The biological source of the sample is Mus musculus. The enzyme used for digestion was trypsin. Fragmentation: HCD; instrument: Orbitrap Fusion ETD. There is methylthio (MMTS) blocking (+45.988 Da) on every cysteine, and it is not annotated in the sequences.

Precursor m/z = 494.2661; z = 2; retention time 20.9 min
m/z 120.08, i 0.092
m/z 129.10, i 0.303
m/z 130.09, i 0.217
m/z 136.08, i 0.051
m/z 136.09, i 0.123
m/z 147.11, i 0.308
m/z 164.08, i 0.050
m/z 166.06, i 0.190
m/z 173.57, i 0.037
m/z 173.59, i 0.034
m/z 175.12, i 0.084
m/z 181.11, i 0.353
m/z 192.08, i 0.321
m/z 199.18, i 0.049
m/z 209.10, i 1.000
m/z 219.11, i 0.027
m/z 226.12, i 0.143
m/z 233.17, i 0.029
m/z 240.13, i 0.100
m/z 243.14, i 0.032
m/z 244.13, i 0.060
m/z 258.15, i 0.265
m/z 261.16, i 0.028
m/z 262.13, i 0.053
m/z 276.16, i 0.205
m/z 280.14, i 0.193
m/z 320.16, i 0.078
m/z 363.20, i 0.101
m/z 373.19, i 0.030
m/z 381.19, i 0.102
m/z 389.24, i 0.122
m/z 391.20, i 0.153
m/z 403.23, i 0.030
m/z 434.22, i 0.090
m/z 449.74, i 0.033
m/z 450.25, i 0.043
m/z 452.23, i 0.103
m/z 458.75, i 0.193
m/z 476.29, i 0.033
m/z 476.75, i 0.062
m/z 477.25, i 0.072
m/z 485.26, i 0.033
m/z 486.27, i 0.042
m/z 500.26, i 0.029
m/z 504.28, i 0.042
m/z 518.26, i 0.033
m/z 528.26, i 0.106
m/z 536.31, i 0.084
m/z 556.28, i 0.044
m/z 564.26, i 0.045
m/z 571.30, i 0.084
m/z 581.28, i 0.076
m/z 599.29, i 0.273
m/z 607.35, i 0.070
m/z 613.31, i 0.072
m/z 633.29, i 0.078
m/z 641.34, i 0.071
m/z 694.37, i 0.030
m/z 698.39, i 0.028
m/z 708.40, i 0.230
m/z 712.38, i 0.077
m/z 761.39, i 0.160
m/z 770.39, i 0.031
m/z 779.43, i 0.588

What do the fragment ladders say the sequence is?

Precursor m/z 494.2661, charge 2+, neutral mass 986.518 Da.

Start at 19.018 (water plus a proton) and follow the y series from the C-terminus:
y1 147.11: +128.09 = K
y2 276.16: +129.05 = E
y3 389.24: +113.08 = L/I
y4 536.31: +147.07 = F
y5 607.35: +71.04 = A
y6 708.40: +101.05 = T
y7 779.43: +71.03 = A
Last y ion to MH+: 208.09 = possibly A + H

b ions: N-terminus first, starting mass one proton (1.007):
b2 209.10: +208.09 = possibly A + H
b3 280.14: +71.04 = A
b4 381.19: +101.05 = T
b5 452.23: +71.04 = A
b6 599.29: +147.06 = F
b7 712.38: +113.09 = L/I
What is left from the last b ion to MH+ less water: 257.13 = possibly A + W, or E + K, or R + T

That gives (208.09 Da)ATAFLEK; these steps do not settle the rest. Each L may be isoleucine.

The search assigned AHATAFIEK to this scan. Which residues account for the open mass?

Gap 208.09 -> AH (208.096)
Whole peptide: calculated 986.519 Da, measured 986.518.

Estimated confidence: 99%
Fragment assignments: 120.08 Imm-F | 129.10 y1-H2O | 130.09 y1-NH3 | 147.11 y1 | 181.11 a2 | 209.10 b2 | 219.11 internal AF | 226.12 internal ATA-H2O | 233.17 internal FI-CO | 243.14 internal IE | 244.13 internal ATA | 258.15 y2-H2O | 261.16 internal FI | 262.13 b3-H2O | 276.16 y2 | 280.14 b3 | 320.16 internal TAF | 381.19 b4 | 389.24 y3 | 391.20 internal ATAF | 434.22 b5-H2O | 449.74 y8-H2O²⁺ | 452.23 b5 | 458.75 y8²⁺ | 485.26 precursor-H2O²⁺ | 536.31 y4 | 571.30 a6 | 581.28 b6-H2O | 599.29 b6 | 607.35 y5 | 694.37 b7-H2O | 708.40 y6 | 712.38 b7 | 779.43 y7